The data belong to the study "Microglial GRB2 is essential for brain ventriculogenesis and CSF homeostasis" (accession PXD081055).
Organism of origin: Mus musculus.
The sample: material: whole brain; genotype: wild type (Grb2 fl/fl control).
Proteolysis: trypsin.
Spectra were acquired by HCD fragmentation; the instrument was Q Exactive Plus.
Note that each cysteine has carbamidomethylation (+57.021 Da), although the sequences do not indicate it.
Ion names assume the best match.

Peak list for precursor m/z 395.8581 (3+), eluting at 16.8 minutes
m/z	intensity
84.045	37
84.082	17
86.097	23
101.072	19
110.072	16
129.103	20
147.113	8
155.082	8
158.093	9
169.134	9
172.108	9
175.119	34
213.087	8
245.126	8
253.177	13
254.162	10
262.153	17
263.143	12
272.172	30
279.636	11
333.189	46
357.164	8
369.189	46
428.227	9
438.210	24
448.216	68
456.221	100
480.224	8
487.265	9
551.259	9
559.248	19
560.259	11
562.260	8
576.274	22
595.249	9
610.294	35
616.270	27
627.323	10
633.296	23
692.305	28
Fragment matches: 175.12 (y(1)+), 262.15 (y(2)+), 333.19 (y(3)+), 448.22 (y(4)+), 576.27 (y(5)+), 633.30 (y(6)+), 254.16 (b(2)+), 369.19 (b(3)+), 456.22 (b(4)+), 610.29 (b(6)+), 158.09 (y(1)-NH3+), 245.13 (y(2)-NH3+), 559.25 (y(5)-NH3+), 279.64 (y(5)-H2O++), 616.27 (y(6)-NH3+), 357.16 (y(7)-NH3++), 438.21 (b(4)-H2O+), 428.23 (a(4)+), 155.08 (internal PG), 213.09 (internal PD), 84.05 (imm Q-NH3), 101.07 (imm Q)
Peptide matches:
* RPDSPGQDASR, 0.99
Formula: C46H76N18O19
Precursor error: -0.8 ppm
Intensity explained: 70%
Cleavages seen: 9 of 10
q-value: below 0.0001
Source protein: APC membrane recruitment protein 2 (Amer2, Q8CCJ4)
Protein's organism: Mus musculus
Order taken from the database: R1-P2